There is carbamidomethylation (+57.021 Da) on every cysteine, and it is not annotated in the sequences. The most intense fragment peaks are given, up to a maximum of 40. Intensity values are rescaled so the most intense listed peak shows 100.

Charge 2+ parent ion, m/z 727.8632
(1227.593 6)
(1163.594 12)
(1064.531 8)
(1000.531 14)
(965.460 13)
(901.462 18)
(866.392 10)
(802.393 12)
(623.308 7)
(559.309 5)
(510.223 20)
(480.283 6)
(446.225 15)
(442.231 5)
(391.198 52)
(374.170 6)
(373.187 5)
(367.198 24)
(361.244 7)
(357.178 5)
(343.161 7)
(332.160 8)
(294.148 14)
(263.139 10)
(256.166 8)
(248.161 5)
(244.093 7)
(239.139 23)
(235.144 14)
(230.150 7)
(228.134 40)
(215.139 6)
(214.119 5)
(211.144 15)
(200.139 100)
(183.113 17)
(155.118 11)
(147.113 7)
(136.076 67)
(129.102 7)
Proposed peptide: NLYVVNEISEM[Oxidation]K (almost certain)
Mods: oxidation on M11; Molecular formula: C63H103N15O22S; Mass error: -0.3 ppm; Share of listed intensity explained: 79%; Residues whose order the peaks leave open: N1-L2, N6-E7, S9-E10
What each peak is:
129.102,y1-H2O
136.076,immonium Y
147.113,y1
200.139,a2
214.119,internal VN
228.134,b2
230.150,y2-CH4SO
235.144,internal YV-CO
244.093,internal NE
263.139,internal YV
294.148,y2
343.161,internal VNE
357.178,internal NEI
373.187,b3-H2O
374.170,b3-NH3
391.198,b3
442.231,internal VVNE
446.225,y4-CH4SO
510.223,y4
559.309,y5-CH4SO
623.308,y5
802.393,y7-CH4SO
866.392,y7
901.462,y8-CH4SO
965.460,y8
1000.531,y9-CH4SO
1064.531,y9
1163.594,y10-CH4SO
1227.593,y10

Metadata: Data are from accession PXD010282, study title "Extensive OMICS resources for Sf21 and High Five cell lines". The study covers Spodoptera frugiperda and Trichoplusia ni. Digestion protease: trypsin. Fragment m/z values are singly charged equivalents where a charge could be assigned, and as recorded otherwise.